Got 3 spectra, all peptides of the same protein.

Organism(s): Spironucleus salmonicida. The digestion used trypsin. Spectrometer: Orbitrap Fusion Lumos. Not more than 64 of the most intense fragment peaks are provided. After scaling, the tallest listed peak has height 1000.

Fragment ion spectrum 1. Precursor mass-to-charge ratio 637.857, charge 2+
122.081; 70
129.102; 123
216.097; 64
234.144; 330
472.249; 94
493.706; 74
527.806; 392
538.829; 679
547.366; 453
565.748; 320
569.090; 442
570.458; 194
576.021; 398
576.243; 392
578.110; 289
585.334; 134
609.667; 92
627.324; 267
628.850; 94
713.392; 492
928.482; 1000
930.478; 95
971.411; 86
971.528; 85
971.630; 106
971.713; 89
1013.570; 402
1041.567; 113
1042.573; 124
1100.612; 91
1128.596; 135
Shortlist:
1. RVSELQTNISK (confidence 99%)
Ion assignments: b8 = 928.482; b6 = 713.392; a9 = 1013.570; y2 = 234.144; b10 = 1128.596; b5 = 585.334; b9 iso1 = 1042.573; y1-H2O = 129.102; b9 = 1041.567; b4 = 472.249; precursor-H2O++ = 628.850

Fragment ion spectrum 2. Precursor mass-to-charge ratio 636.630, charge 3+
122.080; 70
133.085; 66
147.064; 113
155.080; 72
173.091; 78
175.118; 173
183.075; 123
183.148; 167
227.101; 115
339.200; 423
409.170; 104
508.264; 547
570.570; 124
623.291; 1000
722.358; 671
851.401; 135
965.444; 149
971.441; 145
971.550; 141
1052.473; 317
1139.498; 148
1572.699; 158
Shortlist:
1. EAEPIQTSSNEVDWFR (confidence 99%)
Ion assignments: y4 = 623.291; y5 = 722.358; y3 = 508.264; int PIQ = 339.200; y8 = 1052.473; y1 = 175.118; y7 = 965.444; y9 = 1139.498; y6 = 851.401; b2-H2O = 183.075; int EP = 227.101; b4-H2O = 409.170; a2 = 173.091

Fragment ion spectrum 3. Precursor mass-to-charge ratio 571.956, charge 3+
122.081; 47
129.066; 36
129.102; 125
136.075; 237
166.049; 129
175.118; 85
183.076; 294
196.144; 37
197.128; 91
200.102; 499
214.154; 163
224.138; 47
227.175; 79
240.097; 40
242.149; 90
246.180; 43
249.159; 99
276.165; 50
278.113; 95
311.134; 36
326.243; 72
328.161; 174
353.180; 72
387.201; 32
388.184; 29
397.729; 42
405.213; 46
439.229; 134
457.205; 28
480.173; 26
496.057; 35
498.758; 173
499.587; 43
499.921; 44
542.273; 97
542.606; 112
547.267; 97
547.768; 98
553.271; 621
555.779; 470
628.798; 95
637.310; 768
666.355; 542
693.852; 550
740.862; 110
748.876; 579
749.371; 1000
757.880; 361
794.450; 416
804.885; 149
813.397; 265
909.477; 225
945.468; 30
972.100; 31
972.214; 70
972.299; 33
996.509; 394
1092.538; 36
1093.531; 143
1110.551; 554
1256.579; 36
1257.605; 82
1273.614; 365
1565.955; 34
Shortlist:
1. AQQLYNSDKINYTR (confidence 99%)
Ion assignments: y12-NH3++ = 749.371; y10++ = 637.310; y4 = 553.271; y12-H2O++ = 748.876; y9 = 1110.551; y11++ = 693.852; y5 = 666.355; b2 = 200.102; y9++ = 555.779; y6 = 794.450; y8 = 996.509; y10 = 1273.614; y12++ = 757.880; b2-NH3 = 183.076; y13-NH3++ = 813.397; imm. Y = 136.075; y7 = 909.477; b3 = 328.161; y8++ = 498.758; int QL-CO = 214.154; y9-NH3 = 1093.531; y3 = 439.229; y9-NH3++ iso1 = 547.768; y9-NH3++ = 547.267; y10-NH3++ = 628.798; int YN = 278.113; int QL = 242.149; y1 = 175.118; y2 = 276.165; int QLY = 405.213; y6++ = 397.729; b3-NH3 = 311.134; y10-NH3 = 1256.579; y9-H2O = 1092.538; int YNSD = 480.173

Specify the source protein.
Heat shock protein 70 (SS50377_16516, V6LGV5).

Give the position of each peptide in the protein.
AQQLYNSDKINYTR (449-462), RVSELQTNISK (724-734), EAEPIQTSSNEVDWFR (810-825).

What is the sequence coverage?
4%, that is 41 of 1031 residues.